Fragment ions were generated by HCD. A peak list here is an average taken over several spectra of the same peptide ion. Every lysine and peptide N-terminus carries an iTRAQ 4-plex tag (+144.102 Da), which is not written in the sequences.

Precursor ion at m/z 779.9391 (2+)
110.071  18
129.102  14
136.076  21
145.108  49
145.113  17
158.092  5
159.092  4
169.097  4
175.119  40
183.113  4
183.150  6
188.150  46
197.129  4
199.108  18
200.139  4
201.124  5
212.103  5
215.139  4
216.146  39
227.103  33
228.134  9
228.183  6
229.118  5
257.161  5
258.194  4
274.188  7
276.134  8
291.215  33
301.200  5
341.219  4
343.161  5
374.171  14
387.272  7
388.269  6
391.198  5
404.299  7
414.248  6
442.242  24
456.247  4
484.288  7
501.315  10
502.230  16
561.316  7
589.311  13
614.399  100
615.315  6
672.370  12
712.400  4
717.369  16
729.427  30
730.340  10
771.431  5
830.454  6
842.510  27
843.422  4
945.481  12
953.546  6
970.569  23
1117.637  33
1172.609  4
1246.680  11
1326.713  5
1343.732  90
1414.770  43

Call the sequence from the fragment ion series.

From precursor m/z 779.9391 and charge 2+, the neutral mass comes to 1557.864 Da.

y series, read from the C-terminus, starting from water plus a proton (19.018):
y1 175.119: +156.101 = R
y2 274.188: +99.069 = V
y3 387.272: +113.084 = L/I
y4 501.315: +114.043 = N
y5 614.399: +113.084 = L/I
y6 729.427: +115.028 = D
y7 842.510: +113.083 = L/I
y8 970.569: +128.059 = Q
y9 1117.637: +147.068 = F
y10 1246.680: +129.043 = E
y11 1343.732: +97.052 = P
Subtract the last y ion from the whole peptide (MH+): 215.14 = A with the terminal +144.10

b series read N-terminus first; origin at a proton (1.007):
b1 216.146: +215.139 = A with the terminal +144.10
b3 442.242: +226.096 = a gap (could be E + P, in either order)
b4 589.311: +147.069 = F
b5 717.369: +128.058 = Q
b6 830.454: +113.085 = L/I
b7 945.481: +115.027 = D
b9 1172.609: +227.128 = a gap (could be A + R, or L/I + N, or Q + V, in either order)
Gap between the last b ion and the whole peptide (MH+, less water): 368.25 = an unread stretch

The matched peptide reads APEFQIDLNIVR and has a calculated mass of 1557.864 Da. Caveat: nothing in these steps tells L from I.

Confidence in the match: high
Peak annotations: 175.119 [y1] | 274.188 [y2] | 387.272 [y3] | 501.315 [y4] | 614.399 [y5] | 729.427 [y6] | 842.510 [y7] | 970.569 [y8] | 1117.637 [y9] | 1246.680 [y10] | 1343.732 [y11] | 672.370 [y11²⁺] | 216.146 [b1] | 442.242 [b3] | 589.311 [b4] | 717.369 [b5] | 830.454 [b6] | 945.481 [b7] | 1172.609 [b9] | 158.092 [y1-NH3] | 257.161 [y2-NH3] | 484.288 [y4-NH3] | 712.400 [y6-NH3] | 953.546 [y8-NH3] | 1326.713 [y11-NH3] | 188.150 [a1] | 414.248 [a3] | 561.316 [a4] | 771.431 [precursor-NH3²⁺] | 199.108 [internal PE-CO] | 200.139 [internal LN-CO] | 201.124 [internal ID-CO] | 227.103 [internal PE] | 228.134 [internal LN] | 229.118 [internal ID] | 276.134 [internal FQ] | 341.219 [internal LNI] | 343.161 [internal DLN] | 374.171 [internal PEF] | 456.247 [internal IDLN] | 502.230 [internal PEFQ] | 615.315 [internal PEFQI] | 730.340 [internal PEFQID] | 145.108 [cleaved tag]